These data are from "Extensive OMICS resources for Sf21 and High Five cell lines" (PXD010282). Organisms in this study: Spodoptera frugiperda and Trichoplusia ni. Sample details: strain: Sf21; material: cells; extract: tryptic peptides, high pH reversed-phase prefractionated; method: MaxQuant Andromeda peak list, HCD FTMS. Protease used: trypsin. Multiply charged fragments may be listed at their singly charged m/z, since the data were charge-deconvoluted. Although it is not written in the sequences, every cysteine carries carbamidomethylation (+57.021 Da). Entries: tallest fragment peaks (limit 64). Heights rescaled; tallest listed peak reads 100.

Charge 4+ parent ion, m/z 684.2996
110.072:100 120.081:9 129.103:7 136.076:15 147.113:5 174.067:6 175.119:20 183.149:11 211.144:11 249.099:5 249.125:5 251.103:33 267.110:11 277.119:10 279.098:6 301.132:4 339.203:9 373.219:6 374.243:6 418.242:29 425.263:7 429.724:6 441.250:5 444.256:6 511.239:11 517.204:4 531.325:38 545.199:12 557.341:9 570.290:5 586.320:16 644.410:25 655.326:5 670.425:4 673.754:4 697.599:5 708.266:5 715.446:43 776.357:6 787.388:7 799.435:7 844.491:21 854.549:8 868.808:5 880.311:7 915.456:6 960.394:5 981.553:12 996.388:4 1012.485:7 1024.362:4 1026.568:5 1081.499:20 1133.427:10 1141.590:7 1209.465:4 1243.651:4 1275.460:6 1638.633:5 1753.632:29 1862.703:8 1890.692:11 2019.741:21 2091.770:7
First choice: DYEHYGDSGHNSEFDHEAILGSVR - 99%
Modifications: none; Elemental formula: C117H164N34O43; Calculated mass: 2733.1692 Da; Order not shown by the fragments: D1-Y2, G6-D7, S8-G9, S12-E13, G21-V23
Labelled peaks:
110.072 100 imm(H)
120.081 9 imm(F)
129.103 7 none
136.076 15 imm(Y)
147.113 5 none
174.067 6 none
175.119 20 y1
183.149 11 none
211.144 11 none
249.099 5 int(EH-H2O)
249.125 5 int(EF-CO)
251.103 33 a2
267.110 11 int(EH)
277.119 10 int(EF)
279.098 6 b2
301.132 4 int(HY)
339.203 9 none
373.219 6 none
374.243 6 none
418.242 29 y4
425.263 7 none
429.724 6 none
441.250 5 none
444.256 6 none
511.239 11 none
517.204 4 a4
531.325 38 y5
545.199 12 b4
557.341 9 none
570.290 5 none
586.320 16 none
644.410 25 y6
655.326 5 none
670.425 4 none
673.754 4 none
697.599 5 b18+++
708.266 5 b5
715.446 43 y7
776.357 6 y21+++
787.388 7 y14++
799.435 7 none
844.491 21 y8
854.549 8 none
868.808 5 b15-NH3++
880.311 7 b7
915.456 6 none
960.394 5 none
981.553 12 y9
996.388 4 none
1012.485 7 none
1024.362 4 b9
1026.568 5 none
1081.499 20 none
1133.427 10 none
1141.590 7 none
1209.465 4 none
1243.651 4 y11
1275.460 6 b11
1638.633 5 b14
1753.632 29 b15
1862.703 8 a16
1890.692 11 b16
2019.741 21 b17
2091.770 7 none